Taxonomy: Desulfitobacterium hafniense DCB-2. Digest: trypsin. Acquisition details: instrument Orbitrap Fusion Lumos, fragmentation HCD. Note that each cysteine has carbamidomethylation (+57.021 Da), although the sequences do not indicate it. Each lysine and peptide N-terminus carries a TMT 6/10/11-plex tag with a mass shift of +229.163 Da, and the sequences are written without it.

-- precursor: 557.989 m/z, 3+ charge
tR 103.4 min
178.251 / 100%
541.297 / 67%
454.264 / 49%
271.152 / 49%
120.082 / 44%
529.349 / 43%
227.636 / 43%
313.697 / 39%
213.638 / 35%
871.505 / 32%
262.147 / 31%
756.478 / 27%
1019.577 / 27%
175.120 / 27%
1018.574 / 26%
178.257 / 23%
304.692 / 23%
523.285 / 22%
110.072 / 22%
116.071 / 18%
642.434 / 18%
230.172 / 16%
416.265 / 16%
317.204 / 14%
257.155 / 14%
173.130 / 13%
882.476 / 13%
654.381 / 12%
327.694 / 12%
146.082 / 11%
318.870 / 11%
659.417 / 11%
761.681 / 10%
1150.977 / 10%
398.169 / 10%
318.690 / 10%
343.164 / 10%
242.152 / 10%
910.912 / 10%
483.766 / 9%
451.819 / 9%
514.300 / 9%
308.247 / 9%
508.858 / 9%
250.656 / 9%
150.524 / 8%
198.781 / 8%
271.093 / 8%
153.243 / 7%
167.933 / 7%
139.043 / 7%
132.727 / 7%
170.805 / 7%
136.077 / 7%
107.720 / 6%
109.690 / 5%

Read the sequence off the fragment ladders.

Precursor record: m/z 557.989 | charge 3+ | neutral mass 1670.945 Da.

The y series goes from the C-terminus, and its starting value is water plus a proton (19.018):
y1 175.120: +156.102 = R
y3 416.265: +241.145 = a gap (could be L/I + Q, in either order)
y4 529.349: +113.084 = L/I
y5 642.434: +113.085 = L/I
y6 756.478: +114.044 = N
y7 871.505: +115.027 = D
y8 1018.574: +147.069 = F
The whole peptide (MH+) lies 653.38 above the last y ion, matching a gap that this step does not resolve

b ions: N-terminus first, starting mass one proton (1.007):
b1 317.204: +316.197 = S with the terminal +229.16
b2 454.264: +137.060 = H
b3 541.297: +87.033 = S
b4 654.381: +113.084 = L/I

From these steps alone: SHSLFDNLL<241.145>R. Any L could be I.

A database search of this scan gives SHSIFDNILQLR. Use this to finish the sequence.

Gap 241.145 -> QL (241.143)
Peptide mass: 1670.931 Da (calculated).

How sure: firm, 99%
Labelled peaks:
110.072 imm(H)
120.082 imm(F)
175.120 y1
227.636 b2++
230.172 tag ion
242.152 LQ internal
262.147 b3-H2O++
271.152 b3++
317.204 b1
318.690 b4-H2O++
327.694 b4++
343.164 DNI internal
416.265 y3
454.264 b2
523.285 b3-H2O
529.349 y4
541.297 b3
642.434 y5
654.381 b4
756.478 y6
871.505 y7
1018.574 y8
1019.577 y8 iso1